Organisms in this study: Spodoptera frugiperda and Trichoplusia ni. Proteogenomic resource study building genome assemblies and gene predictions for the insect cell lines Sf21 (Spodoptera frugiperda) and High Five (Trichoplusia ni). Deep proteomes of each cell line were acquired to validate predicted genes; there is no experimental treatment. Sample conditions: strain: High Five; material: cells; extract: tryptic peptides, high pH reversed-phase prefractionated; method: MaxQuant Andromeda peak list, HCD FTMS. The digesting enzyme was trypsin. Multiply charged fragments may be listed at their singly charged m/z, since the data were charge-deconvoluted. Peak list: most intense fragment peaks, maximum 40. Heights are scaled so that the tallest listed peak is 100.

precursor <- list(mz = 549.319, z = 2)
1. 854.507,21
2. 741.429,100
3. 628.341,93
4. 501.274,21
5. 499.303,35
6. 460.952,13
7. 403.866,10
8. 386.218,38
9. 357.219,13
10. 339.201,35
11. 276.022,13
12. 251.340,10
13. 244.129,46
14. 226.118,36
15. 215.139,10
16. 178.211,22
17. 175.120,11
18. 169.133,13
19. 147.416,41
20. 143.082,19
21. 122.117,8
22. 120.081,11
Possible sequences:
#1 (+43.01)-VTLLELPNR 90%
Molecular formula: C48H84N14O15
Calculated monoisotopic mass: 1096.6241 Da
Matched intensity: 74%
Cleavages seen: 7 of 8
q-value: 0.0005
Precursor neutral mass: 1096.623 Da
Order not fixed by the main ion series: P7-N8
Peaks accounted for:
b(1)+ 143.082
y(1)+ 175.120
internal TL 215.139
b(2)-H2O+ 226.118
b(2)+ 244.129
b(3)-H2O+ 339.201
b(3)+ 357.219
y(3)+ 386.218
y(4)+ 499.303
y(5)+ 628.341
y(6)+ 741.429
y(7)+ 854.507